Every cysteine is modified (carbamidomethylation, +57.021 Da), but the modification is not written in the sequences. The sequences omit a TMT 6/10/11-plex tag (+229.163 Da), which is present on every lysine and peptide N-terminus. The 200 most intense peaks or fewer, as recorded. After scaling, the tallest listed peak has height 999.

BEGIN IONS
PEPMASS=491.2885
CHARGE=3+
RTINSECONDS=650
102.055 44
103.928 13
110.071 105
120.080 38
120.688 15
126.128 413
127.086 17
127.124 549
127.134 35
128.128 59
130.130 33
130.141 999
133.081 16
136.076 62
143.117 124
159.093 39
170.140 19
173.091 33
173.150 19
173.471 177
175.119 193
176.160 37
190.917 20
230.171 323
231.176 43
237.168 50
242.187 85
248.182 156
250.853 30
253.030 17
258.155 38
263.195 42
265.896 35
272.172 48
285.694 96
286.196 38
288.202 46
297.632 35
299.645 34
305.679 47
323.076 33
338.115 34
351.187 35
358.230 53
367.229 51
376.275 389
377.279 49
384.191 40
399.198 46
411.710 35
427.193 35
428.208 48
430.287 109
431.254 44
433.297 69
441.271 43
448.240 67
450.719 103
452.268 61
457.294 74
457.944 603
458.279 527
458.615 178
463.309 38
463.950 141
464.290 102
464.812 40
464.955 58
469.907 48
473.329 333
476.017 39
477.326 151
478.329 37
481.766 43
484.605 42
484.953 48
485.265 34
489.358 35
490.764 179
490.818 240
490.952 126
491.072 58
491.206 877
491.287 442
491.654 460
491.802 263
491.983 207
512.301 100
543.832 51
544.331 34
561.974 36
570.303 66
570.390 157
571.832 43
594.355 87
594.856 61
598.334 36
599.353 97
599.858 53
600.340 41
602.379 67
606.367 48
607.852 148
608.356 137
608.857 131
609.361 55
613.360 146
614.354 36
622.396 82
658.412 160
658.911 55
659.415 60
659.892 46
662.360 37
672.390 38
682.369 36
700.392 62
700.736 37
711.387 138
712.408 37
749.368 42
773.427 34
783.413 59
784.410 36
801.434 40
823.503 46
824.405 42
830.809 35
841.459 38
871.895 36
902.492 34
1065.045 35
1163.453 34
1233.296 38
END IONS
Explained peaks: 376.28 (y1 +K) | 473.33 (y2 +P) | 237.17 (y2++) | 570.39 (y3 +P) | 285.69 (y3++) | 358.23 (b2 +AG) | 512.30 (b4 +PG) | 613.36 (b5 +T) | 700.39 (b6 +S) | 801.43 (b7 +T) | 902.49 (b8 +T) | 682.37 (b6-H2O) | 783.41 (b7-H2O) | 672.39 (a6) | 491.29 (prec+++) | 230.17 (whole tag) | 126.13 (reporter) | 127.12 (reporter) | 127.13 (reporter) | 128.13 (reporter) | 130.13 (reporter) | 130.14 (reporter) | 231.18 (whole tag 13C) | 286.20 (y3++ 13C) | 377.28 (y1 13C) | 784.41 (b7-H2O 13C)
Peptide: AGPGTSTTPPK, firm, 99%
Mass error: -0.8 ppm
Protein match: Uncharacterized protein (CHLRE_09g411751v5, A0A2K3DFN1)
Residues: 371-381
Species: Chlamydomonas reinhardtii

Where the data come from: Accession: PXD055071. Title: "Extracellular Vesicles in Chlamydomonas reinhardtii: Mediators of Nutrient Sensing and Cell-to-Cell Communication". The sample derives from Chlamydomonas reinhardtii. Experimental condition: material: extracellular vesicles from culture medium. Cleaved with trypsin. Fragmentation: HCD; instrument: Orbitrap Fusion.